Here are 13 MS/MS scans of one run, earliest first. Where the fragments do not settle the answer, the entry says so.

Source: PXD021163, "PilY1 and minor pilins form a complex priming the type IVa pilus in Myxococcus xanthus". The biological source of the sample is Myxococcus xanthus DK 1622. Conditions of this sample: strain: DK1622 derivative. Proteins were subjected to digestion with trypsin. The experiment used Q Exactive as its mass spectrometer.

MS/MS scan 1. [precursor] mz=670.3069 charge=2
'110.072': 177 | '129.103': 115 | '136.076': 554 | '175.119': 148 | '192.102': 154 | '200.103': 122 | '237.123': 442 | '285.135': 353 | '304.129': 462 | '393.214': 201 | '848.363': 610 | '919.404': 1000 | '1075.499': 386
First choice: YTGVAGC(cam)QQEAR - probable, 90%
Error: +0.4 ppm
Share of listed intensity explained: 76%
Measured neutral mass: 1338.599 Da
Order not shown by the fragments: Y1-T2, G3-V4, G6-A11
Annotated peaks: 175.119 = y1, 848.363 = y7, 919.404 = y8, 1075.499 = y10, 304.129 = b3-18, 237.123 = a2, 136.076 = Y immonium

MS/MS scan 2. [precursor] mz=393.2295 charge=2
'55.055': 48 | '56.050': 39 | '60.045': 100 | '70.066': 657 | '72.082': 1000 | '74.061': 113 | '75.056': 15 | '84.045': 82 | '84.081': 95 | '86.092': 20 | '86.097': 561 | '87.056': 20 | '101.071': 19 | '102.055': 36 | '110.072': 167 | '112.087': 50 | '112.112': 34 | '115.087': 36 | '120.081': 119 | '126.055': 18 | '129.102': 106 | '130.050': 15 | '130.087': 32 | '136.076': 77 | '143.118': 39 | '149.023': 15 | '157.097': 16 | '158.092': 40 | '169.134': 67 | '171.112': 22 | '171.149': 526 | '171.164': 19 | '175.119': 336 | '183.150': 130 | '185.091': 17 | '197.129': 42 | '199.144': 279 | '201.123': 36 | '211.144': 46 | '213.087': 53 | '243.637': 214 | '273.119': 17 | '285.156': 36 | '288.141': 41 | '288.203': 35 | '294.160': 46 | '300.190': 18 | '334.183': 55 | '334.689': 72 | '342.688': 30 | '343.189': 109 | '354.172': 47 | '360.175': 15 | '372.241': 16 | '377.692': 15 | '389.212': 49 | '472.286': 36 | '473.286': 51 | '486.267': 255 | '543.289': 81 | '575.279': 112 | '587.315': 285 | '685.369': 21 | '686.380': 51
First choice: VVTPVDR - secure, 99%
Error: +0.2 ppm
Share of listed intensity explained: 61%
Measured neutral mass: 784.444 Da
Order not shown by the fragments: V5-D6
Annotated peaks: 175.119 = y1, 389.212 = y3, 486.267 = y4, 243.637 = y4^2+, 587.315 = y5, 294.160 = y5^2+, 686.380 = y6, 199.144 = b2, 300.190 = b3, 158.092 = y1-17, 273.119 = y2-17, 285.156 = y5-18^2+, 334.689 = y6-18^2+, 171.149 = a2, 169.134 = internal PV-28, 197.129 = internal PV, 201.123 = internal VT, 70.066 = P immonium, 72.082 = V immonium, 74.061 = T immonium, 112.087 = R-17 immonium

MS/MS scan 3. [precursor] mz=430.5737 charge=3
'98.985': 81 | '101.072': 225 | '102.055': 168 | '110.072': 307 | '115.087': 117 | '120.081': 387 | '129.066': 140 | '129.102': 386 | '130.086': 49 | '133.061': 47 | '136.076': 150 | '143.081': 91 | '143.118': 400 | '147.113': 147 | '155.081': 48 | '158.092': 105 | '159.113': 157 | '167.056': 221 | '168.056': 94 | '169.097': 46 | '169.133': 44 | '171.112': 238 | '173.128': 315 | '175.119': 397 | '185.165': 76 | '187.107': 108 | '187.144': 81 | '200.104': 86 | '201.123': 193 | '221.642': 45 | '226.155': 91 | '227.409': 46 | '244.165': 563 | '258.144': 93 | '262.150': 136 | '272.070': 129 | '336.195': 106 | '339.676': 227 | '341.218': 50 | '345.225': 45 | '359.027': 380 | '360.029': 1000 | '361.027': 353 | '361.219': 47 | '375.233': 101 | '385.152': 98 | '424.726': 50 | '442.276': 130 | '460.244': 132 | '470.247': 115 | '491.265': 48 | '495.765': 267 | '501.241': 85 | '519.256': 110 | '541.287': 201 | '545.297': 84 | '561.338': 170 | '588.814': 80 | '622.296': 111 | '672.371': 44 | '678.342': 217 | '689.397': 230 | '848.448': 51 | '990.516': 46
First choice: LSVAAGLHAGHTR - secure, 99%
Error: -0.6 ppm
Share of listed intensity explained: 28%
Measured neutral mass: 1288.699 Da
Order not shown by the fragments: G6-L7, G10-T12
Annotated peaks: 175.119 = y1, 470.247 = y4, 541.287 = y5, 678.342 = y6, 339.676 = y6^2+, 848.448 = y8, 424.726 = y8^2+, 460.244 = y9^2+, 990.516 = y10, 495.765 = y10^2+, 545.297 = y11^2+, 588.814 = y12^2+, 201.123 = b2, 158.092 = y1-17, 173.128 = a2, 200.104 = internal AAG, 258.144 = internal SVA, 110.072 = H immonium

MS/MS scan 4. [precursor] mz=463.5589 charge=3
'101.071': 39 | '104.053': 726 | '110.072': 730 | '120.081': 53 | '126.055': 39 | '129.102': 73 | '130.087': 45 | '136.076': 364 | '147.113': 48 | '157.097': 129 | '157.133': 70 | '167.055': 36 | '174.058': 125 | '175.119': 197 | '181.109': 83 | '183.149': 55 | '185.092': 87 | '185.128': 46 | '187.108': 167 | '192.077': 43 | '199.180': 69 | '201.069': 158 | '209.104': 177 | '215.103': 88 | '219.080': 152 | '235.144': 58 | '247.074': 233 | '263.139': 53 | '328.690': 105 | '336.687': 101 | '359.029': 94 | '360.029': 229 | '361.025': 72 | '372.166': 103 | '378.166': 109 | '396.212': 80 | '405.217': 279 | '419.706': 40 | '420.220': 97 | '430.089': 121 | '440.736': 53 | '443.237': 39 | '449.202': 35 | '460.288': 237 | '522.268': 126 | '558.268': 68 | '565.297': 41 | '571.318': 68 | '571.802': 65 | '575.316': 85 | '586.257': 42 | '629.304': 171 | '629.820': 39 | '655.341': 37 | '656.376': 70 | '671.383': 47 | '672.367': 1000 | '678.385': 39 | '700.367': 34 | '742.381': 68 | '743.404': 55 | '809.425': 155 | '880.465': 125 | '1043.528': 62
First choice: MDVYAHPDATLR - secure, 99%
Error: -0.4 ppm
Share of listed intensity explained: 68%
Measured neutral mass: 1387.655 Da
Order not shown by the fragments: M1-D2, A9-L11
Annotated peaks: 175.119 = y1, 460.288 = y4, 575.316 = y5, 672.367 = y6, 336.687 = y6^2+, 809.425 = y7, 405.217 = y7^2+, 880.465 = y8, 440.736 = y8^2+, 1043.528 = y9, 522.268 = y9^2+, 571.802 = y10^2+, 247.074 = b2, 655.341 = y6-17, 396.212 = y7-18^2+, 219.080 = a2, 181.109 = internal AH-28, 187.108 = internal DV-28, 209.104 = internal AH, 215.103 = internal DV, 235.144 = internal VY-28, 263.139 = internal VY, 372.166 = internal YAH, 378.166 = internal DVY, 449.202 = internal DVYA, 104.053 = M immonium, 110.072 = H immonium, 136.076 = Y immonium

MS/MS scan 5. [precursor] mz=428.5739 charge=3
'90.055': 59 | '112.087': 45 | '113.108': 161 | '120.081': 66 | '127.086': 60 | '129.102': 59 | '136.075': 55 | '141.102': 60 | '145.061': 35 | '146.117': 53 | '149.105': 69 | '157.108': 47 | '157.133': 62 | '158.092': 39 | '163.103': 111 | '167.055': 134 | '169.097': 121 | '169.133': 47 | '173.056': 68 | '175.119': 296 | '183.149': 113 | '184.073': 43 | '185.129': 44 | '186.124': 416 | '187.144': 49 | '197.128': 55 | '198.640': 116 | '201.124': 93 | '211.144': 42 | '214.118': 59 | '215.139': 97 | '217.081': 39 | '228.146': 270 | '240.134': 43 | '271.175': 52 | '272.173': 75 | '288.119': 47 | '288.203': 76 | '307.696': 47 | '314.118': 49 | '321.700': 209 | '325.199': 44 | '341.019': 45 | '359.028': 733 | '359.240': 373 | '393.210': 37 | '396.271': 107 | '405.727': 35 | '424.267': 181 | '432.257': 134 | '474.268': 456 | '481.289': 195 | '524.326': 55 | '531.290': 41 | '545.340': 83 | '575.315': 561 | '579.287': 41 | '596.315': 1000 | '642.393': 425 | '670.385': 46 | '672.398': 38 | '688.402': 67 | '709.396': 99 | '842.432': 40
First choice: RAPVGDLTDAIR - secure, 99%
Error: +0.4 ppm
Share of listed intensity explained: 58%
Measured neutral mass: 1282.700 Da
Order not shown by the fragments: R1-A2
Annotated peaks: 175.119 = y1, 288.203 = y2, 359.240 = y3, 474.268 = y4, 575.315 = y5, 688.402 = y6, 228.146 = b2, 325.199 = b3, 163.103 = b3^2+, 424.267 = b4, 481.289 = b5, 596.315 = b6, 709.396 = b7, 405.727 = b8^2+, 157.108 = y1-18, 158.092 = y1-17, 271.175 = y2-17, 670.385 = y6-18, 393.210 = y7-18^2+, 842.432 = y8-18, 579.287 = b6-17, 396.271 = a4, 141.102 = internal AP-28, 145.061 = internal GD-28, 157.133 = internal AI-28, 169.097 = internal AP, 169.133 = internal PV-28, 173.056 = internal GD, 185.129 = internal AI, 187.144 = internal LT-28, 197.128 = internal PV, 215.139 = internal LT, 217.081 = internal TD, 288.119 = internal TDA, 112.087 = R-17 immonium

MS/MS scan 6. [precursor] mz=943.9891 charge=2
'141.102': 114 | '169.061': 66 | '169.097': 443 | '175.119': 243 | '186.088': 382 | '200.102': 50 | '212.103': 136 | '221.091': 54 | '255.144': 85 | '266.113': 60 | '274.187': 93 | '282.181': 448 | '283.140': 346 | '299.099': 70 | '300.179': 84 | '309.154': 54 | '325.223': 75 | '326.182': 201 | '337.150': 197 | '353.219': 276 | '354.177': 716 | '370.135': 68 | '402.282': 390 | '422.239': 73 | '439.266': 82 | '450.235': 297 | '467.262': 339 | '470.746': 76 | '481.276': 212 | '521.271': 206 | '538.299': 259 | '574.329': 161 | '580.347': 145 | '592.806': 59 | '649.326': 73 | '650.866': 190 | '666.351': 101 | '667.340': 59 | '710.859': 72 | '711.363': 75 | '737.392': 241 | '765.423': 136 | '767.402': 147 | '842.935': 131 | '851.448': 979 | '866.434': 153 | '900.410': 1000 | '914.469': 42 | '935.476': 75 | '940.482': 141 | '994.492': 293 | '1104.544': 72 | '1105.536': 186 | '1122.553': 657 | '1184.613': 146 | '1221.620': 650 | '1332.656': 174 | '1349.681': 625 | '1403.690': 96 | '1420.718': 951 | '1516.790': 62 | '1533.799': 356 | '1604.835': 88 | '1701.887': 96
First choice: ANPALAQVQQEYGDKVR - secure, 99%
Error: -0.5 ppm
Share of listed intensity explained: 85%
Measured neutral mass: 1885.964 Da
Order not shown by the fragments: A1-N2, G13-D14
Annotated peaks: 175.119 = y1, 274.187 = y2, 402.282 = y3, 574.329 = y5, 737.392 = y6, 866.434 = y7, 994.492 = y8, 1122.553 = y9, 1221.620 = y10, 1349.681 = y11, 1420.718 = y12, 710.859 = y12^2+, 1533.799 = y13, 767.402 = y13^2+, 1604.835 = y14, 1701.887 = y15, 851.448 = y15^2+, 186.088 = b2, 283.140 = b3, 354.177 = b4, 467.262 = b5, 538.299 = b6, 666.351 = b7, 765.423 = b8, 1104.544 = y9-18, 1105.536 = y9-17, 1332.656 = y11-17, 1403.690 = y12-17, 842.935 = y15-17^2+, 169.061 = b2-17, 266.113 = b3-17, 337.150 = b4-17, 450.235 = b5-17, 521.271 = b6-17, 649.326 = b7-17, 255.144 = a3, 326.182 = a4, 439.266 = a5, 935.476 = precursor-17^2+, 141.102 = internal PA-28, 169.097 = internal PA, 200.102 = internal AQ, 212.103 = internal NP, 221.091 = internal YG, 282.181 = internal PAL, 353.219 = internal PALA, 481.276 = internal PALAQ, 580.347 = internal PALAQV, 711.363 = y12^2+ isotope

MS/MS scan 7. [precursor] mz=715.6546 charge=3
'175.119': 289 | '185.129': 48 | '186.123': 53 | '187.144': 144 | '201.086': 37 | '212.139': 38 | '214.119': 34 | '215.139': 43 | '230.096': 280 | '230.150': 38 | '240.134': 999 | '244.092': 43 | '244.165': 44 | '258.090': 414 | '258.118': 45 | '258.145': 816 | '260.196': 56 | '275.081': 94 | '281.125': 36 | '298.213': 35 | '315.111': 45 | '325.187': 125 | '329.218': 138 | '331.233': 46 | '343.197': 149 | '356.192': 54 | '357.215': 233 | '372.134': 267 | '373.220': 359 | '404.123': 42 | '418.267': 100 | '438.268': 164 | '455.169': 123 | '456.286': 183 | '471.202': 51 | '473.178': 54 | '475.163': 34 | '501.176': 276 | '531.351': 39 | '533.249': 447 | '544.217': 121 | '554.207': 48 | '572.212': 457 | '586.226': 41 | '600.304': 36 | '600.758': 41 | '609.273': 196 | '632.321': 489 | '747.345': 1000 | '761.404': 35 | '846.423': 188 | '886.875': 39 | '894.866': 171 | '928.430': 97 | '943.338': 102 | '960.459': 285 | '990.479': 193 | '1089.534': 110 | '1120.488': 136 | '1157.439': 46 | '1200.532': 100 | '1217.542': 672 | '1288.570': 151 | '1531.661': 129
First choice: GSIVPC(cam)GGEAPC(cam)NVDVC(cam)PTR - secure, 99%
Error: -1.4 ppm
Share of listed intensity explained: 80%
Measured neutral mass: 2143.942 Da
Order not shown by the fragments: G1-I3, P5-C6, G7-E9, P18-T19
Annotated peaks: 175.119 = y1, 373.220 = y3, 533.249 = y4, 632.321 = y5, 747.345 = y6, 846.423 = y7, 960.459 = y8, 1120.488 = y9, 1217.542 = y10, 609.273 = y10^2+, 1288.570 = y11, 1531.661 = y14, 894.866 = y16^2+, 258.145 = b3, 357.215 = b4, 928.430 = b10, 356.192 = y3-17, 600.758 = y10-17^2+, 240.134 = b3-18, 230.150 = a3, 329.218 = a4, 186.123 = internal NV-28, 201.086 = internal EA, 214.119 = internal NV, 230.096 = internal PC(cam)-28, 244.092 = internal GGE, 258.090 = internal PC(cam), 275.081 = internal C(cam)N, 315.111 = internal PC(cam)G, 372.134 = internal PC(cam)N, 404.123 = internal C(cam)GGE, 471.202 = internal PC(cam)NV, 501.176 = internal PC(cam)GGE, 572.212 = internal PC(cam)GGEA, 586.226 = internal PC(cam)NVD

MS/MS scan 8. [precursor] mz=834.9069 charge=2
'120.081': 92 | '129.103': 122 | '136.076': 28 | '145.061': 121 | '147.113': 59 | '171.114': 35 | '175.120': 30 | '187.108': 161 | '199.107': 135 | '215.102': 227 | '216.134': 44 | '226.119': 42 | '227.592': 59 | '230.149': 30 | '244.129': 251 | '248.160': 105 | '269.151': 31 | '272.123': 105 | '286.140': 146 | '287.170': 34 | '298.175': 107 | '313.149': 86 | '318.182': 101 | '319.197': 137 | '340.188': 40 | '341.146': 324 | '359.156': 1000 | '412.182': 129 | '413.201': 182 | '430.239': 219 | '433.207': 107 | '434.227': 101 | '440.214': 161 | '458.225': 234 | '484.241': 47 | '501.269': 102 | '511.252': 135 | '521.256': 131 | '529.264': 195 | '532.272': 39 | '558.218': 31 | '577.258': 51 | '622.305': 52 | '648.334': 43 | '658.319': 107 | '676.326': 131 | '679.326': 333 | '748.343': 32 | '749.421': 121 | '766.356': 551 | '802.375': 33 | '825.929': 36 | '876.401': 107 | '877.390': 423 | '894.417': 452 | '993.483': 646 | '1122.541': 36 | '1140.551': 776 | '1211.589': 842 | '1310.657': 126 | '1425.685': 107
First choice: SGVDVAFVQSGTSDATK - secure, 99%
Error: -0.6 ppm
Share of listed intensity explained: 86%
Measured neutral mass: 1667.799 Da
Order not shown by the fragments: S1-G2
Annotated peaks: 147.113 = y1, 248.160 = y2, 319.197 = y3, 434.227 = y4, 521.256 = y5, 622.305 = y6, 679.326 = y7, 766.356 = y8, 894.417 = y9, 993.483 = y10, 1140.551 = y11, 1211.589 = y12, 1310.657 = y13, 1425.685 = y14, 145.061 = b2, 244.129 = b3, 359.156 = b4, 458.225 = b5, 529.264 = b6, 676.326 = b7, 129.103 = y1-18, 230.149 = y2-18, 748.343 = y8-18, 876.401 = y9-18, 877.390 = y9-17, 1122.541 = y11-18, 226.119 = b3-18, 341.146 = b4-18, 440.214 = b5-18, 511.252 = b6-18, 658.319 = b7-18, 216.134 = a3, 501.269 = a6, 648.334 = a7, 171.114 = internal VA, 187.108 = internal VD-28, 215.102 = internal VD, 272.123 = internal GVD, 286.140 = internal DVA, 318.182 = internal VAF, 433.207 = internal DVAF, 120.081 = F immonium

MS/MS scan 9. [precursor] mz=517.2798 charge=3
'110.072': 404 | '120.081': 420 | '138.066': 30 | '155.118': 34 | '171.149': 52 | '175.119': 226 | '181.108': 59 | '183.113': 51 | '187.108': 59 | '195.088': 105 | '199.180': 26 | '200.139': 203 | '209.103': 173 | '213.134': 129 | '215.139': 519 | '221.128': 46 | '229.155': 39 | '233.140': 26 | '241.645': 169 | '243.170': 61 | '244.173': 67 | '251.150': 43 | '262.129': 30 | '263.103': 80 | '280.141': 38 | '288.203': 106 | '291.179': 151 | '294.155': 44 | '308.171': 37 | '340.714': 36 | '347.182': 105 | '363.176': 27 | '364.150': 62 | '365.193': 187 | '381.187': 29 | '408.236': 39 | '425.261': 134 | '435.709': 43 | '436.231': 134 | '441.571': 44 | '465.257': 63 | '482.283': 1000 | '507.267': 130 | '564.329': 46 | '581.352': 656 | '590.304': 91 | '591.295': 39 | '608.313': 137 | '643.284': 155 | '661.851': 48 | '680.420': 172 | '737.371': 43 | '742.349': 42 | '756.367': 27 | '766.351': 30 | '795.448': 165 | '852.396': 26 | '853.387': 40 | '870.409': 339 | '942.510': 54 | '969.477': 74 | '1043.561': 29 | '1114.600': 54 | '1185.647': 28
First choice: NLHAATFDVVGHLR - secure, 99%
Error: +0.9 ppm
Share of listed intensity explained: 82%
Measured neutral mass: 1548.818 Da
Order not shown by the fragments: N1-L2
Annotated peaks: 175.119 = y1, 288.203 = y2, 425.261 = y3, 213.134 = y3^2+, 482.283 = y4, 241.645 = y4^2+, 581.352 = y5, 291.179 = y5^2+, 680.420 = y6, 340.714 = y6^2+, 795.448 = y7, 942.510 = y8, 1043.561 = y9, 1114.600 = y10, 1185.647 = y11, 661.851 = y12^2+, 441.571 = y12^3+, 365.193 = b3, 436.231 = b4, 507.267 = b5, 608.313 = b6, 870.409 = b8, 435.709 = b8^2+, 969.477 = b9, 408.236 = y3-17, 465.257 = y4-17, 564.329 = y5-17, 347.182 = b3-18, 590.304 = b6-18, 737.371 = b7-18, 852.396 = b8-18, 853.387 = b8-17, 200.139 = a2, 181.108 = internal HA-28, 195.088 = internal GH, 209.103 = internal HA, 251.150 = internal LH, 263.103 = internal FD, 280.141 = internal HAA, 294.155 = internal VGH, 308.171 = internal GHL, 364.150 = internal TFD, 381.187 = internal HAAT, 110.072 = H immonium, 120.081 = F immonium

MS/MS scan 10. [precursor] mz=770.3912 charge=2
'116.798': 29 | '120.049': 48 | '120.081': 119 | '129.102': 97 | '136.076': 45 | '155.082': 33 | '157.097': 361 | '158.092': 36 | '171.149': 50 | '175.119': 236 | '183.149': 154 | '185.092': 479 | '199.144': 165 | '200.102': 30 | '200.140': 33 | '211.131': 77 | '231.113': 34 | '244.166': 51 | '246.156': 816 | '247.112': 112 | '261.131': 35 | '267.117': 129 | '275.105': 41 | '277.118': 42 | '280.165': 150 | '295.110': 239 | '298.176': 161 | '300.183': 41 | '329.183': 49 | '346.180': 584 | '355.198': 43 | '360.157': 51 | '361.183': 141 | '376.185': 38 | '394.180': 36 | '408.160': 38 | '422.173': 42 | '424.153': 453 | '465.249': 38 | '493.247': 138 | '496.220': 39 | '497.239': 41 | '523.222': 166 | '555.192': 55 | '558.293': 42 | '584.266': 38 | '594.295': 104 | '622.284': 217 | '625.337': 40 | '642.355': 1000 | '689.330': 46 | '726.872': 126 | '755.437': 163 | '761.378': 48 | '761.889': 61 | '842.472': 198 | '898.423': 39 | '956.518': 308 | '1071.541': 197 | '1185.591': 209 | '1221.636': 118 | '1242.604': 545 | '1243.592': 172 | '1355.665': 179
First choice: SPLGNDNSLPALDAR - secure, 99%
Error: -0.7 ppm
Share of listed intensity explained: 55%
Measured neutral mass: 1538.768 Da
Order not shown by the fragments: P10-L12
Annotated peaks: 175.119 = y1, 246.156 = y2, 361.183 = y3, 642.355 = y6, 755.437 = y7, 842.472 = y8, 956.518 = y9, 1071.541 = y10, 1185.591 = y11, 1242.604 = y12, 726.872 = y14^2+, 185.092 = b2, 298.176 = b3, 355.198 = b4, 584.266 = b6, 898.423 = b9, 158.092 = y1-17, 625.337 = y6-17, 280.165 = b3-18, 157.097 = a2, 761.378 = precursor-18^2+

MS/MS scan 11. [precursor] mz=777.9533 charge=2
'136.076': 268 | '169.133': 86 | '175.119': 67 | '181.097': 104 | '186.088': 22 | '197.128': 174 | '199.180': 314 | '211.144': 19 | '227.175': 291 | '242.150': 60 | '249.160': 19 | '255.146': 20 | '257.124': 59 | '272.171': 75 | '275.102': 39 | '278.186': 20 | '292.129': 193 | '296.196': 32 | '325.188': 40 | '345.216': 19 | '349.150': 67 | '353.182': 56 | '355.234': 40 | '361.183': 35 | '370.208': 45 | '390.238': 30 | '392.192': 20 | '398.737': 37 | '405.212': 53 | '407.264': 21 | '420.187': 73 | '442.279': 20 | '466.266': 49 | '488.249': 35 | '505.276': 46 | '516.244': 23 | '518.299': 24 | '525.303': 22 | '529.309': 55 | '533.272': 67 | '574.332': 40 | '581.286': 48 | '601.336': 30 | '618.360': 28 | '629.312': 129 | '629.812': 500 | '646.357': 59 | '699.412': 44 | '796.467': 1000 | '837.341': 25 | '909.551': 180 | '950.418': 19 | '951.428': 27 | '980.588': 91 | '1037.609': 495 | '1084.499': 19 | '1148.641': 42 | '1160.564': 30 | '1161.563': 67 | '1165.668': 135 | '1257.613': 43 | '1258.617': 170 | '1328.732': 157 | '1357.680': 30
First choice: IIYQGALPGLSGLPR - secure, 99%
Error: -0.6 ppm
Share of listed intensity explained: 66%
Measured neutral mass: 1553.892 Da
Order not shown by the fragments: G9-L10, G12-L13
Annotated peaks: 175.119 = y1, 272.171 = y2, 442.279 = y4, 529.309 = y5, 699.412 = y7, 796.467 = y8, 398.737 = y8^2+, 909.551 = y9, 980.588 = y10, 1037.609 = y11, 1165.668 = y12, 1328.732 = y13, 227.175 = b2, 390.238 = b3, 518.299 = b4, 646.357 = b6, 255.146 = y2-17, 1148.641 = y12-17, 574.332 = y12-18^2+, 199.180 = a2, 618.360 = a6, 186.088 = internal QG, 211.144 = internal LP, 242.150 = internal GAL, 257.124 = internal QGA, 292.129 = internal YQ, 349.150 = internal YQG, 370.208 = internal QGAL, 405.212 = internal IYQ, 420.187 = internal YQGA, 525.303 = internal PGLSGL, 136.076 = Y immonium
Likely co-fragmented peptide: VPVPPLLMETDADR [z=2] - 197.128 = b2, 296.196 = b3, 361.183 = y3, 837.341 = y7, 950.418 = y8, 1160.564 = y10, 1257.613 = y11

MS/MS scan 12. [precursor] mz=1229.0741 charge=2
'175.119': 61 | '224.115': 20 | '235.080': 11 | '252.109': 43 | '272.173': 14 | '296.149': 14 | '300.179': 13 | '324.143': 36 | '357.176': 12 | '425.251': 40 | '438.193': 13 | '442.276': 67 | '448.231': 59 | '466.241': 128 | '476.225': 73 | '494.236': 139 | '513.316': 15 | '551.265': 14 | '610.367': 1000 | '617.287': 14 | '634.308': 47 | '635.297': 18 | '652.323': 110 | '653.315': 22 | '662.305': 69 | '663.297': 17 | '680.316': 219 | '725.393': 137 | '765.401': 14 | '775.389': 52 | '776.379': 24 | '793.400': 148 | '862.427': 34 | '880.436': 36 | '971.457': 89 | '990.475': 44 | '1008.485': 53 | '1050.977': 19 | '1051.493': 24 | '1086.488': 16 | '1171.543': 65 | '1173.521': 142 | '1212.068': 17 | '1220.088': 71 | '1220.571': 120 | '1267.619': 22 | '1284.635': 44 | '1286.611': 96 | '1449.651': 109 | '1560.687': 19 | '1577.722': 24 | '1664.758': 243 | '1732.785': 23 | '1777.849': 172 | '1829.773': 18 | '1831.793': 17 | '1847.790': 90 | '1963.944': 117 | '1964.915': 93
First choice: ELNHWLSQYISDMDDPAPAVR - secure, 99%
Error: -3.8 ppm
Share of listed intensity explained: 93%
Measured neutral mass: 2456.134 Da
Order not shown by the fragments: E1-N3, M13-D14, P18-V20
Annotated peaks: 175.119 = y1, 442.276 = y4, 513.316 = y5, 610.367 = y6, 725.393 = y7, 971.457 = y9, 1086.488 = y10, 1173.521 = y11, 1286.611 = y12, 1449.651 = y13, 1577.722 = y14, 1664.758 = y15, 1777.849 = y16, 1963.944 = y17, 1050.977 = y18^2+, 357.176 = b3, 494.236 = b4, 680.316 = b5, 793.400 = b6, 880.436 = b7, 1008.485 = b8, 1171.543 = b9, 1284.635 = b10, 1732.785 = b14, 1847.790 = b15, 425.251 = y4-17, 635.297 = y12-17^2+, 1560.687 = y14-17, 476.225 = b4-18, 662.305 = b5-18, 663.297 = b5-17, 775.389 = b6-18, 776.379 = b6-17, 862.427 = b7-18, 990.475 = b8-18, 1267.619 = b10-17, 634.308 = b10-17^2+, 1829.773 = b15-18, 466.241 = a4, 652.323 = a5, 765.401 = a6, 1220.088 = precursor-18^2+, 1220.571 = precursor-17^2+, 224.115 = internal NH-28, 252.109 = internal NH, 296.149 = internal HW-28, 324.143 = internal HW

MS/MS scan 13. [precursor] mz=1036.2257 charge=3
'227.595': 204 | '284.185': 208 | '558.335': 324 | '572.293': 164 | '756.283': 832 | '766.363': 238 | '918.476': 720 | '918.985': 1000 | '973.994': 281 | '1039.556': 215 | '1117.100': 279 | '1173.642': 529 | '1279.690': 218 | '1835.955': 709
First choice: TTTINMVLGVLQPTSGTIHIQDLDLAAQR - uncertain, 60%; something unlisted - uncertain, 40%
Measured neutral mass: 3105.655 Da
Annotated peaks: 558.335 = y5, 1279.690 = y11, 1835.955 = y17, 918.476 = y17^2+, 1117.100 = y21^2+, 1173.642 = y22^2+, 1039.556 = b20^2+, 973.994 = y18-17^2+, 918.985 = y17^2+ isotope